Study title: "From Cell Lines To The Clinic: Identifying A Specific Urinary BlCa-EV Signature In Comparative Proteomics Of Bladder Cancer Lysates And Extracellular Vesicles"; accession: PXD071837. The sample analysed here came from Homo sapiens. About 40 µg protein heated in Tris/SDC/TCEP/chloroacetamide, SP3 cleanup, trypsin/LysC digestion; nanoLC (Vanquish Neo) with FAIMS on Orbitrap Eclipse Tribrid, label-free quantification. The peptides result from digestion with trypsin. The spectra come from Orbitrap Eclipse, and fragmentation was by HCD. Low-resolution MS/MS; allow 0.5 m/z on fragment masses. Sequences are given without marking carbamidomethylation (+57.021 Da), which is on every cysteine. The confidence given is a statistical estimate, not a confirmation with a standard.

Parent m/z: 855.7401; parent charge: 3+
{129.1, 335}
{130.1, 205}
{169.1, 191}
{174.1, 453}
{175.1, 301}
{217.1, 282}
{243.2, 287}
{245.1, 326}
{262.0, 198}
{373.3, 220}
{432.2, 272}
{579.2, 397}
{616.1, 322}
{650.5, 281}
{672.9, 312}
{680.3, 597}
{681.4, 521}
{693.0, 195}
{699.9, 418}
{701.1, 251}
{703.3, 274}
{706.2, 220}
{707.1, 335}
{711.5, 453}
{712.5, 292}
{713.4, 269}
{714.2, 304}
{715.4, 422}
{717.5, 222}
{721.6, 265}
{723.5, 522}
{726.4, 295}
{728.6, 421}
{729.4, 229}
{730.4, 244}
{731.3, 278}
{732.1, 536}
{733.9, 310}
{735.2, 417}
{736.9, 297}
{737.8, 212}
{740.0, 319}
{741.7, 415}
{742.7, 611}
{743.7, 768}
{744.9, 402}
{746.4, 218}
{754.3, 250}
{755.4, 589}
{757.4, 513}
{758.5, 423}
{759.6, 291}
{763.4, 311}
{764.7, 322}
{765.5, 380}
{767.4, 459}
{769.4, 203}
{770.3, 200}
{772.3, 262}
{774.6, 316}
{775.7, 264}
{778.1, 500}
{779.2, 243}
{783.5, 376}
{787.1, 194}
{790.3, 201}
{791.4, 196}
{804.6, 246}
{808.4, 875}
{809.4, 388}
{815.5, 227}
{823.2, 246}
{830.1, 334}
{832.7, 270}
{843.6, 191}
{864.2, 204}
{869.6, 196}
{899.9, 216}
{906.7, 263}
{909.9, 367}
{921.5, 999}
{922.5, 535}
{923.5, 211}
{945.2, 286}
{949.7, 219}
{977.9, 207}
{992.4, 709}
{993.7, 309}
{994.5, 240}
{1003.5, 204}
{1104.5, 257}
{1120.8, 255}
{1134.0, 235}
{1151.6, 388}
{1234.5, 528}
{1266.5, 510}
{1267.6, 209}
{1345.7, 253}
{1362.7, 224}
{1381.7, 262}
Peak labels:
175.1	y1 +R
432.2	y3 +QE
579.2	y4 +F
680.3	y5 +T
808.4	y6 +Q
921.5	y7 +L
992.4	y8 +A
1234.5	y10 +NQ
1362.7	y11 +Q
245.1	b2 +IM
703.3	b6
723.5	b13^2
823.2	b15^2 +QA
217.1	a2 or y3^2
809.4	y6 M+1
922.5	y7 M+1
Best hit: IMQDQSEGNSLQNQALQTFQER (0.99)
PTMs: none | Chemical formula: C105H169N33O40S | Calculated mass: 2564.1925 Da | Mass error: +2.3 ppm | Share of listed intensity explained: 22% | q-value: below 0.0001 | Organism: Homo sapiens | Measured neutral mass: 2564.198 Da | Stretches of unproven order: I1-M2, Q3-S6, E7-L11, Q20-E21